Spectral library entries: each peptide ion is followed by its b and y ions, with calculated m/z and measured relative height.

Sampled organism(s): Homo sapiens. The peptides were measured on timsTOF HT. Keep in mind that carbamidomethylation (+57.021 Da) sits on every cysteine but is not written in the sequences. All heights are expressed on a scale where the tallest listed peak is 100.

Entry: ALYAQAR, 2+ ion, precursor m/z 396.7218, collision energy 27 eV
246.156(14%) "y2"
374.215(26%) "y3"
445.252(62%) "y4"
608.315(100%) "y5"
721.399(14%) "y6"

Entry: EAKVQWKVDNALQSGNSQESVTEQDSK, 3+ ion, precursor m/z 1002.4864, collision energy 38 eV
477.230(40%) "y4"
606.273(94%) "y5"
707.321(41%) "y6"
742.388(65%) "b6"
806.389(45%) "y7"
893.421(60%) "y8"
992.498(100%) "b18^2+"
1018.954(59%) "y19^2+"
1022.464(37%) "y9"
1100.535(57%) "b20^2+"
1150.522(78%) "y10"
1200.593(82%) "b22^2+"
1382.743(59%) "b12"
1386.657(76%) "b25^2+"
1408.619(87%) "y13"

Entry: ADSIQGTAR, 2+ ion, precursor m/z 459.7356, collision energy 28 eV
404.225(72%) "y4"
532.284(100%) "y5"
645.368(97%) "y6"
732.400(83%) "y7"
847.427(61%) "y8"

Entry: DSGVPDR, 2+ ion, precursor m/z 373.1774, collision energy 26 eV
260.088(12%) "b3"
290.146(19%) "y2"
387.199(100%) "y3"
486.267(20%) "y4"
543.289(61%) "y5"
630.321(24%) "y6"

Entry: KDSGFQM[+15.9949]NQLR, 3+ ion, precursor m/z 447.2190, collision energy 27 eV
244.129(52%) "b2"
288.203(82%) "y2"
339.174(74%) "y5^2+"
388.183(43%) "b4"
405.676(39%) "b7^2+"
416.262(64%) "y3"
505.248(45%) "y8^2+"
530.305(80%) "y4"
535.251(93%) "b5"
663.310(54%) "b6"
677.340(100%) "y5"
805.398(25%) "y6"

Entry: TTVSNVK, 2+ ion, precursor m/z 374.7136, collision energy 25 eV
246.181(45%) "y2"
360.224(38%) "y3"
447.256(39%) "y4"
546.325(100%) "y5"
647.372(28%) "y6"

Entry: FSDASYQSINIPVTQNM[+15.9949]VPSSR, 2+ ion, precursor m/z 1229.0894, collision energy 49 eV
446.236(100%) "y4"
508.204(27%) "b5"
545.304(40%) "y5"
671.267(92%) "b6"
799.326(30%) "b7"
806.383(40%) "y7"
934.441(30%) "y8"
999.442(59%) "b9"
1035.489(52%) "y9"
1113.485(36%) "b10"
1226.569(54%) "b11"
1231.610(44%) "y11"
1323.622(50%) "b12"
1458.737(26%) "y13"
1658.853(34%) "y15"

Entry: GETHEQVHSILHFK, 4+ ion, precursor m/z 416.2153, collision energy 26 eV
294.181(86%) "y2"
425.178(100%) "b4"
441.253(49%) "y7^2+"
459.707(91%) "b8^2+"
544.324(98%) "y4"
554.221(61%) "b5"
744.440(56%) "y6"
781.348(72%) "b7"
980.568(67%) "y8"

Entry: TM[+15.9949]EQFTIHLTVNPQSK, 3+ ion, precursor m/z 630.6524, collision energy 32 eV
287.153(65%) "y5^2+"
459.256(42%) "y4"
506.192(50%) "b4"
512.283(43%) "y9^2+"
559.271(33%) "b9^2+"
672.367(55%) "y6"
692.883(47%) "y12^2+"
716.350(73%) "b12^2+"
773.415(34%) "y7"
821.433(100%) "y14^2+"
828.906(27%) "b14^2+"
886.499(27%) "y8"
894.951(99%) "y15^2+"
1023.558(80%) "y9"

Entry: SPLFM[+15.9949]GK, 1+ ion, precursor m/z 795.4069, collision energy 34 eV
298.176(100%) "b3"
351.170(63%) "y3"
445.245(100%) "b4"
498.238(61%) "y4"
592.280(77%) "b5"
611.322(83%) "y5"
649.301(81%) "b6"

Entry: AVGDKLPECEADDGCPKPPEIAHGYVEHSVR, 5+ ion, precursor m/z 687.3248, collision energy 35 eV
584.340(41%) "b6"
634.331(45%) "y11^2+"
726.389(49%) "y6"
747.378(30%) "y13^2+"
795.905(66%) "y14^2+"
889.453(100%) "y7"
908.479(37%) "y16^2+"
946.474(19%) "y8"
1017.005(24%) "y18^2+"
1083.533(41%) "y9"
1154.570(43%) "y10"
1312.087(35%) "y23^2+"

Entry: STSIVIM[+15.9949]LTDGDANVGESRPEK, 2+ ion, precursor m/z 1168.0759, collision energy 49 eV
488.271(52%) "b5"
601.356(100%) "b6"
616.341(48%) "y5"
745.384(62%) "y6"
802.405(88%) "y7"
861.475(67%) "b8"
1015.517(42%) "y9"
1077.550(58%) "b10"
1258.602(46%) "y12"

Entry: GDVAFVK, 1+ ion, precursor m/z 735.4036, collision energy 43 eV
272.124(57%) "b3"
393.250(86%) "y3"
464.287(25%) "y4"
490.230(100%) "b5"
563.355(31%) "y5"
589.298(46%) "b6"

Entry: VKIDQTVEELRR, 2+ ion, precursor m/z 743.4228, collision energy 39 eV
341.255(76%) "b3"
456.282(79%) "b4"
573.347(68%) "y4"
685.388(62%) "b6"
702.389(83%) "y5"
784.456(94%) "b7"
801.458(56%) "y6"
913.499(59%) "b8"
1030.564(100%) "y8"
1145.591(52%) "y9"
1258.675(46%) "y10"